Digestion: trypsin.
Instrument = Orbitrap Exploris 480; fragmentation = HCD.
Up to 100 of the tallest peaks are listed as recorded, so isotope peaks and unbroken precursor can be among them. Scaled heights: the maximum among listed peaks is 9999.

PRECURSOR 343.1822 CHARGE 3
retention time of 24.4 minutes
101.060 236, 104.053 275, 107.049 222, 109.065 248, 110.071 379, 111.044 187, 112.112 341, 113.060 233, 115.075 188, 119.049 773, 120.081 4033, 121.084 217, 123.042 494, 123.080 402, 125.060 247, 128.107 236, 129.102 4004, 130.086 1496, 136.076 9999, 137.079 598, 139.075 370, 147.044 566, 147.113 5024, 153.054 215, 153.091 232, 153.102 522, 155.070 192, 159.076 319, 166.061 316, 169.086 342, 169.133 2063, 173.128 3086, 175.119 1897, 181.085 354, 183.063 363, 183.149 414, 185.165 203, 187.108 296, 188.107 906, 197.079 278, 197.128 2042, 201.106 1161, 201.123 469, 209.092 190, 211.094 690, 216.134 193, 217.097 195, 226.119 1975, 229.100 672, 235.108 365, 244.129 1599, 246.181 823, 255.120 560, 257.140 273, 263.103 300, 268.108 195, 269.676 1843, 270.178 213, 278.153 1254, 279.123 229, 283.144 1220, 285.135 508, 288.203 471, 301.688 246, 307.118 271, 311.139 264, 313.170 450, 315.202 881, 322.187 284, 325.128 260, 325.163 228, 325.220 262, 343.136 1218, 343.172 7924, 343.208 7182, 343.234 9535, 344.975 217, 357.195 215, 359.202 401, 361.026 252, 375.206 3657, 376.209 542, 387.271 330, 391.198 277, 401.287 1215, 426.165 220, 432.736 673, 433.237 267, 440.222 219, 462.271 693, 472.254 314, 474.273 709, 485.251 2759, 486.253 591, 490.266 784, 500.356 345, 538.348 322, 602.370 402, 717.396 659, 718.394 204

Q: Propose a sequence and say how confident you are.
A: YFDKVPMK
Estimated probability: 0.99

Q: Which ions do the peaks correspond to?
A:
ion	m/z
y1+	147.113
y2+	278.153
y3+	375.206
y3++	188.107
y4+	474.273
y5+	602.370
y5++	301.688
y6+	717.396
y6++	359.202
y7++	432.736
b2+	311.139
b3+	426.165
y1-H2O+	129.102
y1-NH3+	130.086
y3-H2O+	357.195
a2+	283.144
FDK internal	391.198
FDKV internal	490.266
imm M	104.053
imm F	120.081
imm Y	136.076
imm F 13C	121.084
imm Y 13C	137.079
y3+ 13C	376.209
y7++ 13C	433.237
y6+ 13C	718.394